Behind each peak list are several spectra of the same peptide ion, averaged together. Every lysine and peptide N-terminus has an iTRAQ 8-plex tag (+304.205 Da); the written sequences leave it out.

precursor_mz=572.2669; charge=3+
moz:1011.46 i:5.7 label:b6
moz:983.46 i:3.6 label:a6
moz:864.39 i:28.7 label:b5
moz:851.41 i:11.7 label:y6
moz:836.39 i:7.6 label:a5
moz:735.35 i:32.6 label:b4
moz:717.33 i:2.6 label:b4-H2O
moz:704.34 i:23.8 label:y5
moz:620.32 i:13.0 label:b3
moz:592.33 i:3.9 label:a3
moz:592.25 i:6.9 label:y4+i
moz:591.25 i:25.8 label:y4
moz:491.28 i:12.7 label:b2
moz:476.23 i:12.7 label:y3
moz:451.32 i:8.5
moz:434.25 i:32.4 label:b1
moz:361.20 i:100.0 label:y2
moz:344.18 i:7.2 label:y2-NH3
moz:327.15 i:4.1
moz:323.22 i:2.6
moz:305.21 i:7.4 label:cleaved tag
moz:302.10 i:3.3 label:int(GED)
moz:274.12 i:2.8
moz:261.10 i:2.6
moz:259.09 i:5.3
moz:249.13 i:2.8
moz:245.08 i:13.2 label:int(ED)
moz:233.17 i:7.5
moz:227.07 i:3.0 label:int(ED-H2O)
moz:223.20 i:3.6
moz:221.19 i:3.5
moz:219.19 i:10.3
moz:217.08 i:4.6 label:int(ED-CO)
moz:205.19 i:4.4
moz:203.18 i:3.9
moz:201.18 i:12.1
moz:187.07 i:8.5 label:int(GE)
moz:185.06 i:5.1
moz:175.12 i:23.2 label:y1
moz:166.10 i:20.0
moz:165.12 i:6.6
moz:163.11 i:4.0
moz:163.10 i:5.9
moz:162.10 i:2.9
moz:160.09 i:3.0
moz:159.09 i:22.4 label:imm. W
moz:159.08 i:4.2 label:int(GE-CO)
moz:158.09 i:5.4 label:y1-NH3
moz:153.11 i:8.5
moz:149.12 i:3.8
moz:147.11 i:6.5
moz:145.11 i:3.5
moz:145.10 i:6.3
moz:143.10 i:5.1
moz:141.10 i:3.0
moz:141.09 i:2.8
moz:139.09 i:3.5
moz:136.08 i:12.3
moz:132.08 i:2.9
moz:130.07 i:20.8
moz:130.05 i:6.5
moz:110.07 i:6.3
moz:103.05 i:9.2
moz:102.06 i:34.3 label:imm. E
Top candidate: EGEDEFLDDWR 0.99
Theoretical neutral mass: 1713.7789 Da
Bonds covered: 10 of 10
Protein: Chaperone protein HtpG (htpG, P0A6Z3)
Residues whose order the peaks leave open: none

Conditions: Organism: Escherichia coli. Fragmentation used: HCD.